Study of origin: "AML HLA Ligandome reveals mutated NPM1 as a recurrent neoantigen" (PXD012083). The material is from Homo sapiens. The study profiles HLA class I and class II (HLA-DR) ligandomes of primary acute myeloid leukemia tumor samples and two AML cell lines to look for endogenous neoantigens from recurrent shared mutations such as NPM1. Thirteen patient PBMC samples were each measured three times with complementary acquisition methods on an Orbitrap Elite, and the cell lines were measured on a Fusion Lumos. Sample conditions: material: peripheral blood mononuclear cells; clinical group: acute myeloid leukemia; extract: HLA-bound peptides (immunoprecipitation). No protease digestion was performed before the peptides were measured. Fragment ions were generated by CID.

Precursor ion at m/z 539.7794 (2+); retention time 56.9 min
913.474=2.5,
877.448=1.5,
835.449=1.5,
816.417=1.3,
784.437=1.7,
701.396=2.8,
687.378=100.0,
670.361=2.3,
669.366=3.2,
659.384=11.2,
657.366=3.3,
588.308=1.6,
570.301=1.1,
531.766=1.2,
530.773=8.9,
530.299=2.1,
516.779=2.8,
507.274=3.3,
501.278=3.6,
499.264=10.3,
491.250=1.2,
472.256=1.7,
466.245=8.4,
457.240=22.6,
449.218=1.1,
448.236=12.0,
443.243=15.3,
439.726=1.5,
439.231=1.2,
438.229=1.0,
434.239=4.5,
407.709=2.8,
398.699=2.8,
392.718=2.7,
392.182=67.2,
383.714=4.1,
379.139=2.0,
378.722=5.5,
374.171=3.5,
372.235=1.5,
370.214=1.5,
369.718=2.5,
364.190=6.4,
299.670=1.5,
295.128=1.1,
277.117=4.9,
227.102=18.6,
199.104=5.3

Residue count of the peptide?
Residues: 9.

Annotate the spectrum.
295.128 is y2, 392.182 is y3, 491.250 is y4, 372.235 is b3, 501.278 is b4, 588.308 is b5, 687.378 is b6, 784.437 is b7, 392.718 is b7²⁺, 913.474 is b8, 457.240 is b8²⁺, 277.117 is y2-H2O, 374.171 is y3-H2O, 570.301 is b5-H2O, 669.366 is b6-H2O, 383.714 is b7-H2O²⁺, 448.236 is b8-H2O²⁺, 659.384 is a6, 530.773 is parent-H2O²⁺, 227.102 is int(PE)

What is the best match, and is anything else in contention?
RSKESVPEF (99%)

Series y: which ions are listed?
y2, y3 and y4.

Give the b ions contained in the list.
b3, b4, b5, b6, b7 and b8.

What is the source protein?
Stathmin (STMN1, P16949), residues 27 to 35.